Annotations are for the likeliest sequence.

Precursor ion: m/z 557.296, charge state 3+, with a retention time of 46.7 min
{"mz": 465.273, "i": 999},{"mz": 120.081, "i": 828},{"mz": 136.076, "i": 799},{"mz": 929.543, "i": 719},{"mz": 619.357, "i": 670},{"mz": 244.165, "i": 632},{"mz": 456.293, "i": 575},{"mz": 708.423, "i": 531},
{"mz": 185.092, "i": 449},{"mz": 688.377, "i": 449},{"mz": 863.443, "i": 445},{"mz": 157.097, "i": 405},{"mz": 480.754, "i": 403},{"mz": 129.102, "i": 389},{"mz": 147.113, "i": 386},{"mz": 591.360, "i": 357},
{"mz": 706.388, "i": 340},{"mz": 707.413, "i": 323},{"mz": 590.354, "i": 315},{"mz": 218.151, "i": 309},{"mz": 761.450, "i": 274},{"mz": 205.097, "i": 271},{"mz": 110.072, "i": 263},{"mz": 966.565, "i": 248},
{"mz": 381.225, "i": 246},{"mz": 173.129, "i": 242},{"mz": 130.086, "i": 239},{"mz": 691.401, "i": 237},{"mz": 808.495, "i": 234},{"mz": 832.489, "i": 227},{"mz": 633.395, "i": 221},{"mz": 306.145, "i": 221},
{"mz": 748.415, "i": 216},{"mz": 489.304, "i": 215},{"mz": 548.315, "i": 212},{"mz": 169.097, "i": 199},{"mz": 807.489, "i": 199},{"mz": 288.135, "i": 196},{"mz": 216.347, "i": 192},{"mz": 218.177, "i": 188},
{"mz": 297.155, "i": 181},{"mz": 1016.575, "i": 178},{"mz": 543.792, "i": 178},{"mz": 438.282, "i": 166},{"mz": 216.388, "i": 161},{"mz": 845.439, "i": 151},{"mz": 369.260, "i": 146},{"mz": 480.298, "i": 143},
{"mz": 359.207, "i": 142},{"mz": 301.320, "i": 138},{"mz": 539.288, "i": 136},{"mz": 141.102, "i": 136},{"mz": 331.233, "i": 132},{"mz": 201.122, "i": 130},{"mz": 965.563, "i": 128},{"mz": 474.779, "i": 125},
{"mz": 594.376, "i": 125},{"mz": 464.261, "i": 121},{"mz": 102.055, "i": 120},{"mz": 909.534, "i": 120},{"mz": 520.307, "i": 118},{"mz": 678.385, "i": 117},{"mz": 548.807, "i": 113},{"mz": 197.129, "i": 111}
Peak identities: 129.102 y1-H2O, 130.086 y1-NH3, 136.076 Y immonium, 147.113 y1, 201.122 y2-NH3, 218.151 y2, 331.233 y3, 369.260 b3, 438.282 b4-H2O, 456.293 b4, 489.304 y5, 590.354 y6, 591.360 a5, 619.357 b5, 688.377 b6-H2O, 691.401 y7, 706.388 b6, 748.415 y8, 845.439 y9-H2O, 863.443 y9
Plausible peptides:
  RLVSYSTN(+0.98)GTTSALAK [0.99]
PTMs: deamidation on N8; Chemical formula: C71H120N20O26; Theoretical neutral mass: 1668.8683 Da; Explained intensity: 37%; Bonds covered: 12 of 15; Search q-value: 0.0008; Organism: Mus musculus; Measured neutral mass: 1668.866 Da; Order not shown by the fragments: R1-V3, S12-A13

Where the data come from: Source species: Mus musculus. Conditions of this sample: strain: C57BL/10J; extract: SDS lysate, MED FASP LysC and trypsin digest. The digesting enzyme was trypsin. The instrument was Q Exactive HF, and the fragmentation method was HCD.